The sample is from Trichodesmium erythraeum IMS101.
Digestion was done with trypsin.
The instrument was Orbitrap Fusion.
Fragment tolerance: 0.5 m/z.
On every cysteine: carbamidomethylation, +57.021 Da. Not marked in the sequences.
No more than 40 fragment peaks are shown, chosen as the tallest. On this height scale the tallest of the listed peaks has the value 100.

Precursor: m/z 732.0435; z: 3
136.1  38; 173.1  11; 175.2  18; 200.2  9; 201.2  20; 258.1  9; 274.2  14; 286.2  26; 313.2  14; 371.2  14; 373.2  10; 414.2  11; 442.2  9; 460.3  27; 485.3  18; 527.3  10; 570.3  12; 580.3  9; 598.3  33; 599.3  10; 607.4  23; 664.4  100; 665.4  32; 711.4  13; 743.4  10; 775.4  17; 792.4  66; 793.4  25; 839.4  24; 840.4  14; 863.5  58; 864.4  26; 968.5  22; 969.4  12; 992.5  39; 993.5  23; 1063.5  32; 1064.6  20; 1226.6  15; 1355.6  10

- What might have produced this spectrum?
  IGDIGAAIQEYAEAQGFSVVR (almost certain)

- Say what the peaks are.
  136.1  Imm-Y
175.2  y1
200.2  b4²⁺
258.1  a3
274.2  y2
286.2  b3
371.2  a4
373.2  y3
442.2  y4-H2O
460.3  y4
527.3  b6
570.3  a7
580.3  b7-H2O
598.3  b7
599.3  b7 13C
607.4  y5
664.4  y6
665.4  y6 13C
711.4  b8
775.4  y7-NH3
792.4  y7
793.4  y7 13C
839.4  b9
840.4  b9 13C
863.5  y8
864.4  y8 13C
968.5  b10
969.4  b10 13C
992.5  y9
993.5  y9 13C
1063.5  y10
1064.6  y10 13C
1226.6  y11
1355.6  y12

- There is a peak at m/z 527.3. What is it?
  The peak at m/z 527.3 comes from b6, that is, the first 6 residues (IGDIGA), charge 1+.

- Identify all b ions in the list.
  b3, b4, b6, b7, b8, b9 and b10.